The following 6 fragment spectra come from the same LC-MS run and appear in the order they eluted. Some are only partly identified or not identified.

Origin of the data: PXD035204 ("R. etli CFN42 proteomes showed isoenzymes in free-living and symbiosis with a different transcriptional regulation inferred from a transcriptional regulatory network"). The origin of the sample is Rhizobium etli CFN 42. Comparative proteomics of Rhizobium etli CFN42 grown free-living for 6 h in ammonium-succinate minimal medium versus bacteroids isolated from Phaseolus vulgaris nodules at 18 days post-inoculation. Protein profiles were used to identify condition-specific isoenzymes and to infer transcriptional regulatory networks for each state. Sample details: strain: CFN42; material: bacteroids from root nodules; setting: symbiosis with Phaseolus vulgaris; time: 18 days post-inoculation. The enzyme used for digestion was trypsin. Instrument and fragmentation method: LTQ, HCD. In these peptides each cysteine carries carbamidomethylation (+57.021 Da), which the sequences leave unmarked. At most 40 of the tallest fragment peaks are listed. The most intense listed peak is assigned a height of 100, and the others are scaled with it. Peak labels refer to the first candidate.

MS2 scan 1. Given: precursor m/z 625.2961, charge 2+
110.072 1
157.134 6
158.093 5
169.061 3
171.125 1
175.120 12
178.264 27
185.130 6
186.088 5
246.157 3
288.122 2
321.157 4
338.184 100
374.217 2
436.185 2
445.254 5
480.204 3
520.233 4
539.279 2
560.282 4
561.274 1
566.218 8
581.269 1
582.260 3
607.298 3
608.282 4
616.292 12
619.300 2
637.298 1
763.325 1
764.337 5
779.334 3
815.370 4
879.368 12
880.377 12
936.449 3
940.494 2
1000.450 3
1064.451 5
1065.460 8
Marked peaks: nothing assigned
Plausible peptides: no reliable match

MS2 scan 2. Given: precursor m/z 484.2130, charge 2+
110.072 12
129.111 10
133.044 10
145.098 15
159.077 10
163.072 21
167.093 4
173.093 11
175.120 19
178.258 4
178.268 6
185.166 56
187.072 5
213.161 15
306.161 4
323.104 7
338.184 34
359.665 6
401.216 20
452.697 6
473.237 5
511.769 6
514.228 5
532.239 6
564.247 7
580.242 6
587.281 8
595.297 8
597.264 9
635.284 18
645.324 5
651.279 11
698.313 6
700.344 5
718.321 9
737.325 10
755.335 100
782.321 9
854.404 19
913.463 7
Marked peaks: 163.072 (y2 +SG), 323.104 (y3 +C), 173.093 (b2 +TA), 532.239 (b6), 645.324 (b7 +L), 514.228 (b6-H2O), 145.098 (a2), 133.044 (immonium C(cam))
Plausible peptides:
1) TASASNLCSG (0.80)
Probably co-isolated: IVGTSGDYR (2+, m/z 484.25): 175.120 (y1), 213.161 (b2), 338.184 (y2), 597.264 (y5), 698.313 (y6), 755.335 (y7), 854.404 (y8)

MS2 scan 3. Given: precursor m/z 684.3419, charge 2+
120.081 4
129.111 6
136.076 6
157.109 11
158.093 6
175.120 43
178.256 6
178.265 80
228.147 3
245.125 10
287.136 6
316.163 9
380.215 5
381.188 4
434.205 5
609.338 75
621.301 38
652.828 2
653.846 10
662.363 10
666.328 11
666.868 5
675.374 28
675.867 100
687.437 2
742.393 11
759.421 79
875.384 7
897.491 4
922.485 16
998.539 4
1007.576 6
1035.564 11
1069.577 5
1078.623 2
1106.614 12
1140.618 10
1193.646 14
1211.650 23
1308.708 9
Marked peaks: nothing assigned
Plausible peptides: not identified

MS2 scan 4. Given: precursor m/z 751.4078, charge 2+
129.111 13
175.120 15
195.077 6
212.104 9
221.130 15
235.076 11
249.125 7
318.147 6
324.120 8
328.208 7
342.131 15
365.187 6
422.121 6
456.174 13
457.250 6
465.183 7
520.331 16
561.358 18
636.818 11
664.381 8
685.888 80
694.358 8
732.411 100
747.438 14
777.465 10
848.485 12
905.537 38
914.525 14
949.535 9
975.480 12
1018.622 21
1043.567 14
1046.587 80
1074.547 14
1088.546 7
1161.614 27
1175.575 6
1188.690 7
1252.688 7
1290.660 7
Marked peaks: nothing assigned
Plausible peptides: none found

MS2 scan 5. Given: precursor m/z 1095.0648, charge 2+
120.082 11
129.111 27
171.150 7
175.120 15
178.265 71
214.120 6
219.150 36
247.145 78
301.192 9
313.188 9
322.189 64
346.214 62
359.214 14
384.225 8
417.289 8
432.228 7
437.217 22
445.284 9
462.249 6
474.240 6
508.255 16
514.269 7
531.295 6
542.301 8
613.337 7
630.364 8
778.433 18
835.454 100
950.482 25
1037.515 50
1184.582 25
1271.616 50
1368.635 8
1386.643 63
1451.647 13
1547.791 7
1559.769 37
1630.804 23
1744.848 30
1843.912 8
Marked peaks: nothing assigned
Plausible peptides: not identified

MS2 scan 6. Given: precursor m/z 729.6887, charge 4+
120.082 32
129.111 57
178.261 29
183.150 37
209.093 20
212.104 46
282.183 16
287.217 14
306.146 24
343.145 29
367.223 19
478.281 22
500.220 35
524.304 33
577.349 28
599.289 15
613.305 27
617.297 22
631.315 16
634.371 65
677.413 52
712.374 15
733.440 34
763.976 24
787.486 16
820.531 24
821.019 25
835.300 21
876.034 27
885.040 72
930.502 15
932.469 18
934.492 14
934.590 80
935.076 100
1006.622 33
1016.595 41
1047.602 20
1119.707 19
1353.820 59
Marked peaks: nothing assigned
Plausible peptides: no confident match